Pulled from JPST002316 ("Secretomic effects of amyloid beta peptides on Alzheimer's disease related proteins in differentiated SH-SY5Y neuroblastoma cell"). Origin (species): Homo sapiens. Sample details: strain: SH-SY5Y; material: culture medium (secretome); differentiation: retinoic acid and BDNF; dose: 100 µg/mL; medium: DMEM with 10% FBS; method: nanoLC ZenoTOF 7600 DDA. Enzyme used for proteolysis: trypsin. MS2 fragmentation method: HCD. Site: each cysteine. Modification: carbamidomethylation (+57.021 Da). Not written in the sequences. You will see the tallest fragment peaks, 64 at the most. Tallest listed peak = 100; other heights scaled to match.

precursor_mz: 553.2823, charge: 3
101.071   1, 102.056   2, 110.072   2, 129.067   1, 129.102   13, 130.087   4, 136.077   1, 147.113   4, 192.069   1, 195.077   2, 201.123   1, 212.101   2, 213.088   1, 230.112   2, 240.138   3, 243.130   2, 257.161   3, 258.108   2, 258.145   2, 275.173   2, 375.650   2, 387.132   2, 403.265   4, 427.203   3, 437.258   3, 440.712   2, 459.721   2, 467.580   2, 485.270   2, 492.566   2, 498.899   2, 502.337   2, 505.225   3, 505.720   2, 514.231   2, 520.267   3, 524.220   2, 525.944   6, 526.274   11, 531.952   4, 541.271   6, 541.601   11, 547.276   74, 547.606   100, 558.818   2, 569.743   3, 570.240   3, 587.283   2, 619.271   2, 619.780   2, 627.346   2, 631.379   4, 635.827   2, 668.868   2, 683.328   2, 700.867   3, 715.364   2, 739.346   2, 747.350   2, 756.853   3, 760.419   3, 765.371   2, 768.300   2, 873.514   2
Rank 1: QEM(+15.99)HKDLEEVKQK
Probability correct: 0.99
PTMs: oxidation on M3; Error: +6.6 ppm; Backbone bonds with an ion: 10 of 12; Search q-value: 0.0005; Protein's organism: Bos taurus; Measured neutral mass: 1656.825 Da; Stretches of unproven order: Q1-E2, K5-D6
Peak assignments: 101.071 is a_1 | 102.056 is imm E | 110.072 is imm H | 129.102 is y_1-H2O | 130.087 is y_1-NH3 | 147.113 is y_1 | 230.112 is a_2 | 257.161 is y_2-H2O | 258.108 is b_2 | 258.145 is y_2-NH3 | 275.173 is y_2 | 387.132 is b_3-H2O | 403.265 is y_3 | 437.258 is y_7^2 | 467.580 is y_11^3 | 485.270 is int EVKQ | 502.337 is y_4 | 505.225 is b_8-H2O^2 | 505.720 is b_8-NH3^2 | 514.231 is b_8^2 | 547.276 is precursor-H2O^3 | 547.606 is precursor-NH3^3 | 558.818 is y_9^2 | 569.743 is b_9-H2O^2 | 570.240 is b_9-NH3^2 | 619.271 is b_10-H2O^2 | 619.780 is b_10-NH3^2 | 627.346 is y_10^2 | 631.379 is y_5 | 668.868 is y_11-CH4SO^2 | 683.328 is b_11-H2O^2 | 700.867 is y_11^2 | 747.350 is b_12-H2O^2 | 760.419 is y_6 | 768.300 is b_6-NH3 | 873.514 is y_7